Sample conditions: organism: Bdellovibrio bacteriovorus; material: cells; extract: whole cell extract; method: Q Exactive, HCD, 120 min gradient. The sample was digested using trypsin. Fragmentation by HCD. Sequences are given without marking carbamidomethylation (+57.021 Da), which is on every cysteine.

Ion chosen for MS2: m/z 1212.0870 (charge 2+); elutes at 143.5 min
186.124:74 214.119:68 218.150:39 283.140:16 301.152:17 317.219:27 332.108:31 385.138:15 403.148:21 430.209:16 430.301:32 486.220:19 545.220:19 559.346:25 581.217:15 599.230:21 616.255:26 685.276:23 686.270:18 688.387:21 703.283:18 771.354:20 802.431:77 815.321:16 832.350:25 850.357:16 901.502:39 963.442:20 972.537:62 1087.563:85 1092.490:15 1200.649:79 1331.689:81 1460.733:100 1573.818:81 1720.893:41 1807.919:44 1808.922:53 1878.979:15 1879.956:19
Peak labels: {"186.124": "a2", "214.119": "b2", "218.150": "y2", "283.140": "b3-H2O", "301.152": "b3", "317.219": "y3", "332.108": "int SED", "403.148": "int SEDA", "430.301": "y4", "486.220": "int NEEL", "545.220": "b5", "559.346": "y5", "599.230": "b6-NH3", "616.255": "b6", "685.276": "b7-H2O", "686.270": "b7-NH3", "688.387": "y6", "703.283": "b7", "802.431": "y7", "832.350": "b8-H2O", "850.357": "b8", "901.502": "y8", "963.442": "b9", "972.537": "y9", "1087.563": "y10", "1092.490": "b10", "1200.649": "y11", "1331.689": "y12", "1460.733": "y13", "1573.818": "y14", "1720.893": "y15", "1807.919": "y16", "1808.922": "y16 M+1"}
First choice: NVSEDASFLEMLDAVNEELVAK (confident, 99%)
Mods: none; Molecular formula: C104H167N25O39S; Calculated monoisotopic mass: 2422.1574 Da; Protein match: Succinate dehydrogenase/fumarate reductase iron-sulfur subunit (B9G79_00035, A0A1Z3N3N0); Location: 31-52; Species: Bdellovibrio bacteriovorus; Measured neutral mass: 2422.159 Da; Residues the ladder does not order: N1-V2, E4-D5, A21-K22